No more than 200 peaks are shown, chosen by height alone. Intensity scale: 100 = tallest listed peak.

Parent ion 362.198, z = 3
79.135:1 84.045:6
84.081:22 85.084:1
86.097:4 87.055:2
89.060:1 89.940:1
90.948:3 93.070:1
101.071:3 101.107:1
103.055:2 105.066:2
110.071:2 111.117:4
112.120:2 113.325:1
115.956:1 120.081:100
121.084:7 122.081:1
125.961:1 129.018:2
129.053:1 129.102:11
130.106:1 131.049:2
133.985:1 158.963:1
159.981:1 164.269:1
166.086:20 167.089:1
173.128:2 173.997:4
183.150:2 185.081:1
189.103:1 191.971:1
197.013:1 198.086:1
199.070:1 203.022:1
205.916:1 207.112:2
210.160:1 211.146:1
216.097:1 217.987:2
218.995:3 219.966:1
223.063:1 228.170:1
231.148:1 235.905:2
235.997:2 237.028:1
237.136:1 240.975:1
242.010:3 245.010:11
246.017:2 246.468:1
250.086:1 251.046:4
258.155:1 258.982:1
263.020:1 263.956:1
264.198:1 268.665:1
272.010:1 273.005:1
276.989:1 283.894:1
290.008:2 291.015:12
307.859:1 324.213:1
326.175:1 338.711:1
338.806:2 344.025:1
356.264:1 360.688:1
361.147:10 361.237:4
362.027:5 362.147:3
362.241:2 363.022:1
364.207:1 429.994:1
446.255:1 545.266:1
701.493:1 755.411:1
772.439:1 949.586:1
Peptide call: KVKNSQSFF
How sure: fair
Assignments: 166.086 -> y1+, 228.170 -> b2+, 356.264 -> b3+, 772.439 -> b7+, 210.160 -> b2-H2O+, 211.146 -> b2-NH3+, 755.411 -> b7-NH3+, 101.107 -> a1+, 198.086 -> SQ-H2O internal, 216.097 -> SQ internal, 84.045 -> imm(Q-NH3), 84.081 -> imm(K-NH3), 87.055 -> imm(N), 101.071 -> imm(Q), 120.081 -> imm(F), 85.084 -> imm(K-NH3) iso1, 121.084 -> imm(F) iso1, 167.089 -> y1+ iso1

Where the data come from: The specimen is from Homo sapiens. Sample conditions: material: kidney tumour tissue; clinical group: renal cell carcinoma; extract: HLA class I immunopeptides (W6/32 immunoprecipitation); fraction: 2. Enzyme field: none; sample not digested. Acquisition was done on Q Exactive HF.